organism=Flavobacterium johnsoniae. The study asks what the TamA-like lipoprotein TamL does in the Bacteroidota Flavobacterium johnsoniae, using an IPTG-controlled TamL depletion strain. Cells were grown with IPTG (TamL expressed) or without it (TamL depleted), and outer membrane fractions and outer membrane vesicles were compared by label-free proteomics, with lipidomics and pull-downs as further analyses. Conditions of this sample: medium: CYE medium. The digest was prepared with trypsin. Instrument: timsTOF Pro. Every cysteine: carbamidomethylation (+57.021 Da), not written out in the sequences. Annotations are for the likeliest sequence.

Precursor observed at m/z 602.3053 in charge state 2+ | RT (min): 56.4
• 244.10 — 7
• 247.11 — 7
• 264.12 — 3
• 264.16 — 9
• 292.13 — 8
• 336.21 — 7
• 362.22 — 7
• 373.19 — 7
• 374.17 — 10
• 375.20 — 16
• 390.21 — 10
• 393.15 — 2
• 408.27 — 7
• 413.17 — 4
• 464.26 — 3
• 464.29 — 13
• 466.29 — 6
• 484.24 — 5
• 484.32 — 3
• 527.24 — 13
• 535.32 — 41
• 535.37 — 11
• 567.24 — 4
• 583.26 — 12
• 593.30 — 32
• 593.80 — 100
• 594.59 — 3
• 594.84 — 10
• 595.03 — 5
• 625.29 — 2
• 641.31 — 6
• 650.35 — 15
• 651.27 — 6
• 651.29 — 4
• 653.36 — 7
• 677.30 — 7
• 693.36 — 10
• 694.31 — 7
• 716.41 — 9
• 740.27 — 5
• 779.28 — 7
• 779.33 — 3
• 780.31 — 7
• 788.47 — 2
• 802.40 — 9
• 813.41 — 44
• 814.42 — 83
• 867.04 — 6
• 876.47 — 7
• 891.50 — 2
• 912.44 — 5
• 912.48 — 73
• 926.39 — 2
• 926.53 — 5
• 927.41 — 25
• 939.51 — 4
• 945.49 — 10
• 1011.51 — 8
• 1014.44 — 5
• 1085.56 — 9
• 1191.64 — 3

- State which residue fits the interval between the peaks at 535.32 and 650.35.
  The difference is 115.03, which corresponds to aspartate (D), residue mass 115.03.

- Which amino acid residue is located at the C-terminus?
  Lysine, symbol K.

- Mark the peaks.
  464.29 → y4
535.32 → y5
650.35 → y6
813.41 → y7
912.48 → y8
292.13 → b2
373.19 → b3-H2O
374.17 → b3-NH3
651.27 → b5-H2O
779.33 → b7-H2O
780.31 → b7-NH3
593.30 → prec-H2O 2+

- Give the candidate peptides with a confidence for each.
  QYVYDAGFIK 99%

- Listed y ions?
  y4, y5, y6, y7 and y8.

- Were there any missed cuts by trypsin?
  None were missed.

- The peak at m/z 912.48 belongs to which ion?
  The peak at m/z 912.48 belongs to y8, i.e. the last 8 residues (VYDAGFIK), charge 1+.